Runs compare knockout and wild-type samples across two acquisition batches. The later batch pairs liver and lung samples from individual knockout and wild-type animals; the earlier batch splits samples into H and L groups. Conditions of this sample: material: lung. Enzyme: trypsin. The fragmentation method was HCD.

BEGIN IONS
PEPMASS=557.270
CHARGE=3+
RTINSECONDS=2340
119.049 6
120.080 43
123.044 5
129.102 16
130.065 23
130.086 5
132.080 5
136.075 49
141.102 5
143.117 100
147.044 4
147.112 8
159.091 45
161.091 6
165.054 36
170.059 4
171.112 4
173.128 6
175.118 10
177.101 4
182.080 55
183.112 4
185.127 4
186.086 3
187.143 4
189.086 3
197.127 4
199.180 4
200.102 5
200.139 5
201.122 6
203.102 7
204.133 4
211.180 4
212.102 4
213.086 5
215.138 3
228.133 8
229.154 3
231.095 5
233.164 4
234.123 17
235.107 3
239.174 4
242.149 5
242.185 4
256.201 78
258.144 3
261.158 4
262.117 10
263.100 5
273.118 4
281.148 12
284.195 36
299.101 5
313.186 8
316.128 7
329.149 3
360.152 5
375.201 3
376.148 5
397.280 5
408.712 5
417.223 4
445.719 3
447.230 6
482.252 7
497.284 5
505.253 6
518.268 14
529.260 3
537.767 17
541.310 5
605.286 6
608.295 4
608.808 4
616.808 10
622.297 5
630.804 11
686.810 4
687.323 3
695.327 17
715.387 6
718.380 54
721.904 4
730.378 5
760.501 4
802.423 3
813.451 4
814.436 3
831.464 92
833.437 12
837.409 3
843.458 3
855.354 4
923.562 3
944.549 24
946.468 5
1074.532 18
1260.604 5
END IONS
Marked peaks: 182.080 (y1), 281.148 (y2), 497.284 (b4), 715.387 (b6), 802.423 (b7), 946.468 (b9), 1074.532 (b10), 537.767 (b10++), 1260.604 (b11), 630.804 (b11++), 695.327 (b12++), 529.260 (b10-NH3++), 622.297 (b11-NH3++), 686.810 (b12-NH3++), 273.118 (internal SGQ), 360.152 (internal PDF), 120.080 (immonium F), 136.075 (immonium Y), 159.091 (immonium W)
Candidate: KRPDFASSGQWEVY
Conf.: 0.99
PTMs: none; Chemical formula: C76H108N20O23; Calculated mass: 1668.7896 Da; Backbone bonds with an ion: 8 of 13; Stretches of unproven order: K1-D4, F5-A6, S8-G9